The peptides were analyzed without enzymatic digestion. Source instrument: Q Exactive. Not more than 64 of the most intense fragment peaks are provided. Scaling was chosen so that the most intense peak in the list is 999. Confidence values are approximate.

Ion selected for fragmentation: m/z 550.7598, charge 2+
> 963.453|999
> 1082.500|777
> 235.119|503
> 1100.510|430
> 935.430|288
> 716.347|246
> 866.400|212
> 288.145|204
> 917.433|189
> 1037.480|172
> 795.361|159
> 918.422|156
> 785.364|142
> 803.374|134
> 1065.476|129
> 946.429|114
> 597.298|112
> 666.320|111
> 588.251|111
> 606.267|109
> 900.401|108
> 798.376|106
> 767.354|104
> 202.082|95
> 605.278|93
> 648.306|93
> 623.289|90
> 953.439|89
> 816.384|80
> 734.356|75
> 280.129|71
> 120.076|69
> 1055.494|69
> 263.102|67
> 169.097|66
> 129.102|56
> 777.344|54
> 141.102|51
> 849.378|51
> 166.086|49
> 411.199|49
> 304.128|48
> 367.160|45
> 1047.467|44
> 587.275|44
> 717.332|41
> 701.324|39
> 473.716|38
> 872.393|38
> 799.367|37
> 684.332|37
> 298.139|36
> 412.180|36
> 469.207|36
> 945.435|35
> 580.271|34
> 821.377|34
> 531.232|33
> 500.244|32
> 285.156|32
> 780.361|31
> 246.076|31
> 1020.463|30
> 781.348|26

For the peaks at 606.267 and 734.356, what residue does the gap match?
The spacing of 128.089 matches lysine (K), whose residue mass is 128.095.

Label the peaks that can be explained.
* 166.09 = y(1) +F
* 280.13 = y(2) +N
* 367.16 = y(3) +S
* 666.32 = y(6) +NGK
* 795.36 = y(7) +E
* 866.40 = y(8) +A
* 963.45 = y(9) +P
* 235.12 = b(2) +HP
* 606.27 = b(6)
* 734.36 = b(7) +K
* 411.20 = b(8)²⁺ +S
* 935.43 = b(9) +N
* 263.10 = y(2)-NH3
* 648.31 = y(6)-H2O
* 777.34 = y(7)-H2O
* 849.38 = y(8)-NH3
* 945.44 = y(9)-H2O
* 946.43 = y(9)-NH3
* 473.72 = y(9)-NH3²⁺
* 288.15 = b(3)-H2O
* 531.23 = b(5)-H2O
* 588.25 = b(6)-H2O
* 716.35 = b(7)-H2O
* 717.33 = b(7)-NH3
* 803.37 = b(8)-H2O
* 1100.51 = prec
* 141.10 = int. PA-CO
* 169.10 = int. PA
* 202.08 = int. SN
* 298.14 = int. PAE
* 412.18 = int. PAEN
* 469.21 = int. PAENG
* 597.30 = int. PAENGK

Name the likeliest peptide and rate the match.
1. HPAENGKSNF | 0.99

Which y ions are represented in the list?
y1, y2, y3, y6, y7, y8 and y9.

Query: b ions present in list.
b2, b6, b7, b8 and b9.

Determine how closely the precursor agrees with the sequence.
The calculated value is m/z 550.7596, and the resulting error is +0.3 ppm.

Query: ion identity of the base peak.
Ion y(9) is the peak at m/z 963.453: the last 9 residues (PAENGKSNF), charge 1+.